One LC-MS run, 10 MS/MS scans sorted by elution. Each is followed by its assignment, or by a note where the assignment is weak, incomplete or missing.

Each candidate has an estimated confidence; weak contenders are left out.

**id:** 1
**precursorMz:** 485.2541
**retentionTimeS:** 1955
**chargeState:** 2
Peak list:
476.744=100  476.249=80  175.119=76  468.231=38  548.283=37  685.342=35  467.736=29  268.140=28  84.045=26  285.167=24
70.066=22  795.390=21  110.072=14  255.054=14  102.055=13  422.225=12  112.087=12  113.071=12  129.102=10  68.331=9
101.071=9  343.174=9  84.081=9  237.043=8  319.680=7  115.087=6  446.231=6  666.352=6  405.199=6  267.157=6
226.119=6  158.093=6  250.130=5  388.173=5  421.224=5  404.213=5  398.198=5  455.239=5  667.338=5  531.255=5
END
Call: QRHPFER [98%]
Labelled peaks:
476.744: precursor-NH3 2+
476.249: precursor-H2O 2+
175.119: y1
548.283: y4
685.342: y5
268.140: b2-NH3
84.045: E-H2O immonium
285.167: b2
70.066: P immonium
795.390: b6
110.072: H immonium
102.055: E immonium
422.225: b3
112.087: R-NH3 immonium
101.071: a1
343.174: y5 2+
666.352: b5
405.199: b3-NH3
267.157: b2-H2O
158.093: y1-NH3
421.224: y6 2+
404.213: b3-H2O
398.198: b6 2+
531.255: y4-NH3

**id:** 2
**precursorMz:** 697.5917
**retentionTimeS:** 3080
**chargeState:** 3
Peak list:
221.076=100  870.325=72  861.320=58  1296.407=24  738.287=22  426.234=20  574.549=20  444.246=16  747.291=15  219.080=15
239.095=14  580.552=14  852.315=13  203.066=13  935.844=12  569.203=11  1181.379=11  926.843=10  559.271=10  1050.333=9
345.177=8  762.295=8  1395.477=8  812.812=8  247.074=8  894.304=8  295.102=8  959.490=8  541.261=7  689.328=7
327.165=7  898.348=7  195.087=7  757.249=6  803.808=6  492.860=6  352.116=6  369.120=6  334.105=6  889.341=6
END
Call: ESKVN(deam)GDDHHEEDMDMSD [90%]
Labelled peaks:
221.076: y2
870.325: b15 2+
861.320: b15-H2O 2+
738.287: b13-H2O 2+
426.234: b4-H2O
444.246: b4
747.291: b13 2+
219.080: internal MS
203.066: y2-H2O
935.844: b16 2+
926.843: b16-H2O 2+
559.271: b5
345.177: b3
812.812: b14 2+
247.074: internal DM
541.261: b5-H2O
327.165: b3-H2O
803.808: b14-H2O 2+
352.116: y3
334.105: y3-H2O

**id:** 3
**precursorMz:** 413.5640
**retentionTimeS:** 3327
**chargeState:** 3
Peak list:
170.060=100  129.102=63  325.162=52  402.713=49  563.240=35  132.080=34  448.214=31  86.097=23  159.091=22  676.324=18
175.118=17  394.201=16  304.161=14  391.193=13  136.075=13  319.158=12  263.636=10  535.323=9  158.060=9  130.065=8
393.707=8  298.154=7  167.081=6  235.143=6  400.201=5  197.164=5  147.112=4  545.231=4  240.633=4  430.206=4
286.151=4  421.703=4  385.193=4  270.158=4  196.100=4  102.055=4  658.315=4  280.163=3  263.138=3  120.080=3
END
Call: TTKDEKFIQK at M+1 [40%]; TLEARERAHR [5%]; something unlisted [55%]
Labelled peaks for the leading candidate:
129.102: y1-H2O
86.097: L/I immonium
535.323: y4
147.112: y1
102.055: E immonium
120.080: F immonium

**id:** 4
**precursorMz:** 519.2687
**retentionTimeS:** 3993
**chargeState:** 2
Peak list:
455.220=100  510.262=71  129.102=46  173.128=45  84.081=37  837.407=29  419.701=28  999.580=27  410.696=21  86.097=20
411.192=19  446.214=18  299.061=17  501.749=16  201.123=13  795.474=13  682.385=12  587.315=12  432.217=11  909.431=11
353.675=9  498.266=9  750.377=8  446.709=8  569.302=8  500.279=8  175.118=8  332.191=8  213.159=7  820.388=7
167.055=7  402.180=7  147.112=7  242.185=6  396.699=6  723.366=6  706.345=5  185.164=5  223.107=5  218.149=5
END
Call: SLSYSPVER [90%]
Labelled peaks:
510.262: precursor-H2O 2+
173.128: a2
837.407: y7
410.696: y7-NH3 2+
86.097: L/I immonium
201.123: b2
587.315: y5
750.377: y6
569.302: y5-H2O
500.279: y4
175.118: y1
820.388: y7-NH3

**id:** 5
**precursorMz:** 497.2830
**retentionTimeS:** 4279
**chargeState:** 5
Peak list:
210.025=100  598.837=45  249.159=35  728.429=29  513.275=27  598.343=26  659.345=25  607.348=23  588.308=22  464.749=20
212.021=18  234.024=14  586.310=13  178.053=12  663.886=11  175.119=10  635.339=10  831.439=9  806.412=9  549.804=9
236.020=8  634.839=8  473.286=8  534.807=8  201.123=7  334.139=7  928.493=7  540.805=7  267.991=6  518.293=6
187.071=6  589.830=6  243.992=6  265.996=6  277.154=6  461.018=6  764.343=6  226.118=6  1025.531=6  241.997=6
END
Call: not identified

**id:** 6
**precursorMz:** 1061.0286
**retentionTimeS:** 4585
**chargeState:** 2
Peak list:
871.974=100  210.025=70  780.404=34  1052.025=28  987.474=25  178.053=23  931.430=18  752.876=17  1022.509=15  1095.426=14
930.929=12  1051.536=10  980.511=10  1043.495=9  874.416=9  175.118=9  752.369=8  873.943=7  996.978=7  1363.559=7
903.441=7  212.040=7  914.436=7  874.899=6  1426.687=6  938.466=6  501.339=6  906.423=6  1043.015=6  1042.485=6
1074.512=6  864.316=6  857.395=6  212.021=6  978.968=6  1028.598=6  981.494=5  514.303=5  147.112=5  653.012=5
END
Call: FPESC(cam)QDEVRDQKQLLK at M+1 [90%]
Labelled peaks:
987.474: b16 2+
931.430: b15 2+ M+1
930.929: b15 2+
873.943: y14 2+
1363.559: b11
938.466: y15 2+
501.339: y4
864.316: b7
978.968: b16-NH3 2+
147.112: y1

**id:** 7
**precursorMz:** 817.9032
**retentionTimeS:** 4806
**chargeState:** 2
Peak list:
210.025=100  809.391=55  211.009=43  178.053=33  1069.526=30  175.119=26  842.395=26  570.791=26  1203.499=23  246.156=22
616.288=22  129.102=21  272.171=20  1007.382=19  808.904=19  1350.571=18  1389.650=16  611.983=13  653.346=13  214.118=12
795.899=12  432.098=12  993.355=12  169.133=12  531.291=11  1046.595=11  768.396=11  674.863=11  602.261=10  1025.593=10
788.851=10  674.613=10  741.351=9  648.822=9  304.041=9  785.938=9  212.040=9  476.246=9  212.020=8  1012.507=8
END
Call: RDSLENTLTETEAR [60%]; something unlisted [40%]
Labelled peaks:
809.391: precursor-NH3 2+
175.119: y1
246.156: y2
808.904: precursor-H2O 2+
1389.650: b12
476.246: y4
1012.507: b9-H2O

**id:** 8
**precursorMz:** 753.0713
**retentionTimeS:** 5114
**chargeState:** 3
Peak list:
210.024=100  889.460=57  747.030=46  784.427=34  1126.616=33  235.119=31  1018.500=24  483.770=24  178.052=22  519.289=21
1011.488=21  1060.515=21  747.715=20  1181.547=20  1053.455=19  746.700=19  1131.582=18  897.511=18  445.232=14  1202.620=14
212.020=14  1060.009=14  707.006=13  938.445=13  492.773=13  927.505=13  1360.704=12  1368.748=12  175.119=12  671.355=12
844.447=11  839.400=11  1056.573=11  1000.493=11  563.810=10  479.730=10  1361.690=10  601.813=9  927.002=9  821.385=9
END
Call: APDP(ox)RRPPEVASAIQPTPVSR [10%]; APDPRRP(ox)PEVASAIQPTPVSR [10%]; APDPRRPP(ox)EVASAIQPTPVSR [10%]; AP(ox)DPRRPPEVASAIQPTPVSR [10%]; something unlisted [60%]
Labelled peaks for the leading candidate:
784.427: y7
1126.616: y11
519.289: y10-H2O 2+
1131.582: b10
897.511: y8
1202.620: b11
1360.704: b13
175.119: y1
844.447: y16-NH3 2+
563.810: y11 2+
601.813: b11 2+

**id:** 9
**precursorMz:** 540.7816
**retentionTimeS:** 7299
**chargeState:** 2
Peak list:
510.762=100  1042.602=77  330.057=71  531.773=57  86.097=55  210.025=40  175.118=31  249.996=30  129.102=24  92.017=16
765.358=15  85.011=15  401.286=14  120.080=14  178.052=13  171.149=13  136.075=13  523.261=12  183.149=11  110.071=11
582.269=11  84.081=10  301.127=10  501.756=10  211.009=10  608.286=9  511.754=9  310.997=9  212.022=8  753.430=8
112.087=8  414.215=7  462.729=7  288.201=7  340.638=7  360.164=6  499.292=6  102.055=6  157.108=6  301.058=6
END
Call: HYILDLLR + a calcium ion in place of two protons (+37.947 Da) (site open) [60%]; something unlisted [40%]
Labelled peaks:
531.773: precursor-H2O 2+
86.097: L/I immonium
175.118: y1
401.286: y3
136.075: Y immonium
110.071: H immonium
301.127: b2
112.087: R-NH3 immonium
414.215: b3
288.201: y2
340.638: b5 2+
157.108: y1-H2O

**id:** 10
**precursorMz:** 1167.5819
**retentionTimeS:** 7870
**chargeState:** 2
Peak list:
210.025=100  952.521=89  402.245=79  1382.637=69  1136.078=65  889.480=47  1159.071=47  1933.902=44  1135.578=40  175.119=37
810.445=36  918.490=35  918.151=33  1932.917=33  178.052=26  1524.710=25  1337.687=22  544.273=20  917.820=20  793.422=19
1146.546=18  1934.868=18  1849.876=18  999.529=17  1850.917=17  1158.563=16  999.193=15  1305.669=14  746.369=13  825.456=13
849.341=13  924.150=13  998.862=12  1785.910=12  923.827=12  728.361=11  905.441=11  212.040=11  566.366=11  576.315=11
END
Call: C(cam)Q(-nh3)LGDRLNVEVDAAPPVDLNR [35%]; something unlisted [65%]
Labelled peaks:
952.521: y9
402.245: y3
1382.637: b12
889.480: y16 2+
1159.071: precursor-NH3 2+
175.119: y1
810.445: y7
1932.917: b18
1524.710: b14
793.422: y7-NH3
1158.563: precursor-H2O 2+
746.369: y14-NH3 2+

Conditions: Species in the dataset: Homo sapiens and Mus musculus. Enzyme used for proteolysis: trypsin. Which instrument? Q Exactive.